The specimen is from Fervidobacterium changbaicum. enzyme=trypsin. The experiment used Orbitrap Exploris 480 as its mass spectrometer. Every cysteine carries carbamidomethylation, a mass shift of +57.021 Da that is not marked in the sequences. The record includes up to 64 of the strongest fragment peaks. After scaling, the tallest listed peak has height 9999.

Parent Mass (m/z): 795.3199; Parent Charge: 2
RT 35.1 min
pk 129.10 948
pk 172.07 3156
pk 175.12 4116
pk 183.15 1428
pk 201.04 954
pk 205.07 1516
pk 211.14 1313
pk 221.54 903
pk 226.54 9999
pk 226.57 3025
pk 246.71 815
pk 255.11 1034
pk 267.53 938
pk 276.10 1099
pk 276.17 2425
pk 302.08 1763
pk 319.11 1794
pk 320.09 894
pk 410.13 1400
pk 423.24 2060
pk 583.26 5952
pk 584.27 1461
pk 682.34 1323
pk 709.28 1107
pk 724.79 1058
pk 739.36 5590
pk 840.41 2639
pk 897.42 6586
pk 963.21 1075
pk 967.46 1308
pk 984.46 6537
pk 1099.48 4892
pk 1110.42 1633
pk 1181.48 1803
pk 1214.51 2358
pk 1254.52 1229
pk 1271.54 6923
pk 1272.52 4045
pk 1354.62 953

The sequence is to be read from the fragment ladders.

From precursor m/z 795.3199 and charge 2+, the neutral mass comes to 1588.625 Da.

y series from the C-terminal end, starting value H2O + H+ (19.018):
y1 175.12: +156.10 = R
y2 276.17: +101.05 = T
y3 423.24: +147.07 = F
y4 583.26: +160.02 = C(+57.02)
y5 682.34: +99.08 = V
y6 739.36: +57.02 = G
y7 840.41: +101.05 = T
y8 897.42: +57.01 = G
y9 984.46: +87.04 = S
y10 1099.48: +115.02 = D
y11 1214.51: +115.03 = D
y12 1271.54: +57.03 = G
From the final y ion to the whole peptide (MH+): 318.09 = an unassigned stretch

The b series is read from the N-terminus and starts from a proton (1.007):
b2 172.07: +171.06 = maybe G + N; order not shown
b3 319.11: +147.04 = M(+15.99)

These singly charged ions give only part of the sequence: [171.06 Da]M(ox)GDDSGTGVCFTR.

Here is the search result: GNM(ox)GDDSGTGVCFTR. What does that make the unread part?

GN accounts for the 171.06 gap (calc. 171.064).
Whole peptide: calculated 1588.625 Da, measured 1588.625.

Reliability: almost certain
Fragment assignments: y12 at 1271.54, y8 at 897.42, y9 at 984.46, y4 at 583.26, y6 at 739.36, y10 at 1099.48, y1 at 175.12, b2 at 172.07, y7 at 840.41, y2 at 276.17, y11 at 1214.51, y3 at 423.24, b3 at 319.11, b3-NH3 at 302.08, internal-M(ox)G at 205.07, y5 at 682.34, y12-NH3 at 1254.52, b3-CH4SO at 255.11, internal-M(ox)GD at 320.09